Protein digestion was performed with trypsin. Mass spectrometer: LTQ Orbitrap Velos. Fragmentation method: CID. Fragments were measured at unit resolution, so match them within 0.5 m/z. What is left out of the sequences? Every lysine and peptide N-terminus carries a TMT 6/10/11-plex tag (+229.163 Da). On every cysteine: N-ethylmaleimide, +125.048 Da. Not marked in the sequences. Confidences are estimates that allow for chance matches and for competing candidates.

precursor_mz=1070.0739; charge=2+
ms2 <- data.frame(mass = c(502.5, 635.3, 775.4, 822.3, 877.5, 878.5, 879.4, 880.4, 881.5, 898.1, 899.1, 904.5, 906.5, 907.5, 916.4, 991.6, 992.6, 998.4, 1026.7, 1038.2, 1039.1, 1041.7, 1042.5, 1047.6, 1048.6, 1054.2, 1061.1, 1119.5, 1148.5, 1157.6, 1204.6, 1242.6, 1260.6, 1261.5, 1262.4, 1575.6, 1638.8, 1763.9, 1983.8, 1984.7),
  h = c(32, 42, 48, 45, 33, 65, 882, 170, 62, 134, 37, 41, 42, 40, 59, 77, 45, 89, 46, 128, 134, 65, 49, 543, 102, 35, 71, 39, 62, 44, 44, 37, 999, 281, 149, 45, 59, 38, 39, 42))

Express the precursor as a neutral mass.
Result 2138.133 Da; calc: (m/z − 1.00728) × 2.

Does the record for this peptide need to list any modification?
No modification to report.

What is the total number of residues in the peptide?
A total of 15 residues.

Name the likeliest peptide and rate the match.
1. DRPPSSIYDPFAGMK [0.98]

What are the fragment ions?
y4 635.3, y6 879.4, y8 1157.6, y13 1638.8, y14^2+ 898.1, b9 1260.6, b12 1575.6, b14 1763.9, b9-18 1242.6, precursor-18^2+ 1061.1, y6 M+1 880.4, b9 M+1 1261.5

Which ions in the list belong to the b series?
b9, b12 and b14.